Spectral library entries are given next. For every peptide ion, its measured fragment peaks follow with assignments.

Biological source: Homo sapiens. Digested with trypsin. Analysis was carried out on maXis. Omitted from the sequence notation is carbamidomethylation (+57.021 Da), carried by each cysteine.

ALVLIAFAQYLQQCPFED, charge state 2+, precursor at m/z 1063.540
245.11(9.43)  369.26(7.97)  374.17(14.78)  397.28(34.67)(b4)  405.16(7.40)(internal-CPF)  468.31(13.21)  482.37(9.40)(a5)  489.20(24.90)(y4-H2O)  506.23(34.33)  507.21(100.00)(y4)
510.36(21.63)(b5)  516.33(6.37)  534.20(19.42)(internal-CPFE)  553.41(10.23)(a6)  581.40(27.42)(b6)  597.36(8.55)  615.39(33.94)  657.43(5.53)  663.26(7.62)  666.25(10.25)
667.24(57.71)(y5)  686.42(17.74)  692.42(6.12)  694.31(13.18)  709.46(9.67)  728.47(44.82)(b7)  751.37(5.53)  776.32(6.41)  790.32(6.21)  794.33(5.60)
799.51(13.54)(b8)  821.39(5.49)  879.45(8.58)  903.42(24.28)  906.34(5.78)(y7-NH3)  921.52(8.95)  923.36(9.38)(y7)  927.56(29.66)(b9)  937.50(11.35)  977.55(6.87)
1024.55(13.84)  1031.36(5.44)  1036.44(13.77)(y8)  1039.46(7.04)  1065.47(14.25)  1090.62(44.58)(b10)  1104.59(6.77)  1199.51(14.58)(y9)  1203.72(33.18)(b11)  1208.00(6.56)
1240.51(5.97)  1245.10(6.15)  1331.79(11.87)(b12)  1349.79(8.11)  1545.68(5.69)(y12)  1619.87(32.62)(b14)  1621.89(13.73)  1909.01(7.32)  2049.07(7.59)  2068.89(6.46)
2112.17(6.51)  2125.09(69.38)  2134.61(12.24)  2694.51(7.70)
Reliability: confident, 99%